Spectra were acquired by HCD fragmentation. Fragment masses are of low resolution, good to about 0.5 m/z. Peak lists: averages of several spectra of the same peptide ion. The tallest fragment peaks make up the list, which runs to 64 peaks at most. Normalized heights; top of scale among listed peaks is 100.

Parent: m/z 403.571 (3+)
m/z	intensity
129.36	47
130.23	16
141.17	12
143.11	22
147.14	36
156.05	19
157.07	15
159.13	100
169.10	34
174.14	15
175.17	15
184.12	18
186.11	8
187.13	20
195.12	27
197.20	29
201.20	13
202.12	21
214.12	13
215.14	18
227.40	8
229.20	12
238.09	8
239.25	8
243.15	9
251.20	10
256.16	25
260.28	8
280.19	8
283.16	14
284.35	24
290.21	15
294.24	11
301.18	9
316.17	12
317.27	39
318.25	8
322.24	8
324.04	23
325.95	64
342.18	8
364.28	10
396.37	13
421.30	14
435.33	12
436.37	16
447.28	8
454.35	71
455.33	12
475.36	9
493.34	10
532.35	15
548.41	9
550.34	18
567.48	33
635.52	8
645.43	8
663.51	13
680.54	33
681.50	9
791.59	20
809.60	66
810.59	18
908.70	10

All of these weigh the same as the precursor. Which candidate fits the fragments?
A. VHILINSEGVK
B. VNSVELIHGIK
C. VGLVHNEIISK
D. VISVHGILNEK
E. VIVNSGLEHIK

Answer: B
The counts of b and y ions that match are 4 for A, 15 for B, 3 for C, 4 for D and 4 for E.

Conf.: 0.99
Assignments: 147.14 y1, 260.28 y2, 317.27 y3, 159.13 y3^2, 454.35 y4, 567.48 y5, 284.35 y5^2, 680.54 y6, 809.60 y7, 908.70 y8, 214.12 b2, 301.18 b3, 475.36 b9^2, 436.37 y4-H2O, 663.51 y6-NH3, 197.20 b2-NH3, 283.16 b3-H2O, 256.16 b5-H2O^2, 186.11 a2, 455.33 y4 isotope, 681.50 y6 isotope, 810.59 y7 isotope